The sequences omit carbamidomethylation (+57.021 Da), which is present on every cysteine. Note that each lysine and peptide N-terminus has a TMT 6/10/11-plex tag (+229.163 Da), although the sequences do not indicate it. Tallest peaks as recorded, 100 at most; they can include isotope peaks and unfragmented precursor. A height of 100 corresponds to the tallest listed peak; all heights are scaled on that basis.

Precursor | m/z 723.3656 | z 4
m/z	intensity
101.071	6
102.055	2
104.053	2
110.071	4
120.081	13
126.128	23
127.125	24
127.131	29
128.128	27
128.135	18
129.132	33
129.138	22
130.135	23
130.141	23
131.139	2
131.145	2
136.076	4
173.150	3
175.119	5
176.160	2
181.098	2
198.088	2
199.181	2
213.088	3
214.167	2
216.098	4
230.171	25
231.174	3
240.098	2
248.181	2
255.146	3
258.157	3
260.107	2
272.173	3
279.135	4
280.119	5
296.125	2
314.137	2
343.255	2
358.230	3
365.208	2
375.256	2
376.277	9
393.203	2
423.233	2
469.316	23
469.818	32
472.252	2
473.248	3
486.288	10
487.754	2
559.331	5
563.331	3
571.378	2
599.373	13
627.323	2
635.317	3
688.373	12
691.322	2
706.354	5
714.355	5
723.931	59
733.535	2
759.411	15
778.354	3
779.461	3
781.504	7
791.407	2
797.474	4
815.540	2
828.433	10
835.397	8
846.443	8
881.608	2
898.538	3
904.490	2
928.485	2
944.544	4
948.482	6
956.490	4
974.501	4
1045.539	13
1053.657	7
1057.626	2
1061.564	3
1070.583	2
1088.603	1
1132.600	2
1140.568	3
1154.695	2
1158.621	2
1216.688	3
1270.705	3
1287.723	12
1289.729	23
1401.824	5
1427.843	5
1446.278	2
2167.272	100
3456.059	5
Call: QQLPTFLQQMQNPDTLSAM[Oxidation]SNPR (probable, 90%)
Chemical formula: C120[13C]4H201N34[15N]O40S2
Theoretical neutral mass: 2889.4316 Da
Share of listed intensity explained: 42%
Protein: Ubiquilin-1 (UBQLN1, Q9UMX0)
Ion assignments:
101.071,imm(Q)
104.053,imm(M)
120.081,imm(F)
126.128,reporter ion
127.125,reporter ion
127.131,reporter ion
128.128,reporter ion
128.135,reporter ion
129.132,reporter ion
129.138,reporter ion
130.135,reporter ion
130.141,reporter ion
131.139,reporter ion
131.145,reporter ion
175.119,y1
230.171,tag ion
231.174,tag ion isotope
255.146,y2-NH3
272.173,y2
358.230,b1
473.248,y4
486.288,b2
571.378,a3
599.373,b3
627.323,y6-CH4SO
691.322,y6
714.355,y7-CH4SO
778.354,y7
779.461,b5-H2O
797.474,b5
928.485,y9-CH4SO
944.544,b6
1057.626,b7
1140.568,y11-CH4SO

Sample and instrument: Material from Homo sapiens was analysed. Recorded for this sample: strain: iPSC line with NKX2-1 GFP and SFTPC tdTomato reporters; material: iPSC-derived alveolar epithelial type 2 cells; genotype: doxycycline-inducible KRAS G12D in AAVS1; extract: whole proteome; tmt mix: doxycycline vs vehicle. Proteins were proteolysed with trypsin. The mass spectrometer was Q Exactive HF-X. Where isotope peaks gave a fragment's charge, it was converted to its singly charged m/z.